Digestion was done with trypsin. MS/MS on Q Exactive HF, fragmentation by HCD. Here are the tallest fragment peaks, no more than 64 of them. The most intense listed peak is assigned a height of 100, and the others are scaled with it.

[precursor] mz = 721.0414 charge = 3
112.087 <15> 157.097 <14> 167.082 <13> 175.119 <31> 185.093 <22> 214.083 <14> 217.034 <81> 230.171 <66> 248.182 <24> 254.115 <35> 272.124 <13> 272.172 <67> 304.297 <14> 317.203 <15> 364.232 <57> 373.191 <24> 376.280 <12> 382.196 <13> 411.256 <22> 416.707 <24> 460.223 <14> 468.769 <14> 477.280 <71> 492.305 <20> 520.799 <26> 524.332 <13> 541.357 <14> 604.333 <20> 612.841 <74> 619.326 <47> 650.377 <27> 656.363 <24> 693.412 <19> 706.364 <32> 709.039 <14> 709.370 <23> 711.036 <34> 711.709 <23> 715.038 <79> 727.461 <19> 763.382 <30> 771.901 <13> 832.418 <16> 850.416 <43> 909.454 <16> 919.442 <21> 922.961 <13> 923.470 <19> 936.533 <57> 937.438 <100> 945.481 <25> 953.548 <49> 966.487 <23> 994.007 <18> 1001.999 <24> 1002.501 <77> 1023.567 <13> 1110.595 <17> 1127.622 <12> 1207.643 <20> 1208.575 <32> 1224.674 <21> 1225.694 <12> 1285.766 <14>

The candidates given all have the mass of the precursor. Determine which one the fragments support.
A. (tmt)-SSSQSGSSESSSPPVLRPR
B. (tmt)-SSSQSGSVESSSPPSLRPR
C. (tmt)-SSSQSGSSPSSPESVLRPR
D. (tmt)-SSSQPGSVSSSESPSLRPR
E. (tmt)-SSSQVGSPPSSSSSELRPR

(tmt)-SSSQSGSSPSSPESVLRPR, option C. Number of matched b and y ions: 16 for A, 13 for B, 23 for C, 9 for D and 9 for E.

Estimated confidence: 0.99
Marked peaks:
| m/z | ion |
|---|---|
| 112.087 | immonium R-NH3 |
| 157.097 | int SP-CO |
| 167.082 | int SP-H2O |
| 175.119 | y1 |
| 185.093 | int SP |
| 230.171 | whole tag |
| 254.115 | int SSP-H2O |
| 272.124 | int SSP |
| 272.172 | y2 |
| 317.203 | b1 |
| 364.232 | y6 2+ |
| 468.769 | y8-NH3 2+ |
| 477.280 | y8 2+ |
| 520.799 | y9 2+ |
| 524.332 | y4-NH3 |
| 541.357 | y4 |
| 604.333 | y11-NH3 2+ |
| 612.841 | y11 2+ |
| 619.326 | b4 |
| 656.363 | y12 2+ |
| 706.364 | b5 |
| 715.038 | precursor-H2O 3+ |
| 727.461 | y6 |
| 763.382 | b6 |
| 771.901 | y15 2+ |
| 850.416 | b7 |
| 909.454 | a8 |
| 919.442 | b8-H2O |
| 922.961 | y18 2+ |
| 923.470 | y18 2+ 13C |
| 936.533 | y8-NH3 |
| 937.438 | b8 |
| 945.481 | b17 2+ |
| 953.548 | y8 |
| 994.007 | b18 2+ |
| 1023.567 | y9-NH3 |
| 1110.595 | y10-NH3 |
| 1127.622 | y10 |
| 1207.643 | y11-NH3 |
| 1208.575 | b11 |
| 1224.674 | y11 |